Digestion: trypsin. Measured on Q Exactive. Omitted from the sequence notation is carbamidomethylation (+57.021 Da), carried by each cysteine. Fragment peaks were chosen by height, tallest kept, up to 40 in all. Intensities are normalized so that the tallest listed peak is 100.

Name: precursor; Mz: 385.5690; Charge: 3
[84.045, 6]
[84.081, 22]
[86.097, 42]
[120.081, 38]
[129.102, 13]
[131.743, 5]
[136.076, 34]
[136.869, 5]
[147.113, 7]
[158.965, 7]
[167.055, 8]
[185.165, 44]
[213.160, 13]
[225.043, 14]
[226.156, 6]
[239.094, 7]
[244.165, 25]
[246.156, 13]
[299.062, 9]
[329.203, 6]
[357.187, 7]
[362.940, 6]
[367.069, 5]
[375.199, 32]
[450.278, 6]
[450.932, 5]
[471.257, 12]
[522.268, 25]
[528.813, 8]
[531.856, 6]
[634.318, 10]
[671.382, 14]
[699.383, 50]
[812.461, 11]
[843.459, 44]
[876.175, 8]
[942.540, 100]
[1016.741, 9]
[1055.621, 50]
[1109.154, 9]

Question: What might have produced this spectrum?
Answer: VLVADRVSAPK (99%)

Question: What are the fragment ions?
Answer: 84.081 [imm. K-NH3] | 86.097 [imm. L/I] | 129.102 [y1-H2O] | 147.113 [y1] | 185.165 [a2] | 213.160 [b2] | 226.156 [y2-H2O] | 244.165 [y2] | 329.203 [y6²⁺] | 843.459 [y8] | 942.540 [y9] | 1055.621 [y10]
Probably co-isolated: KNVEYFEAR (3+), giving 246.156 [y2] | 375.199 [y3] | 471.257 [b4] | 522.268 [y4] | 634.318 [b5]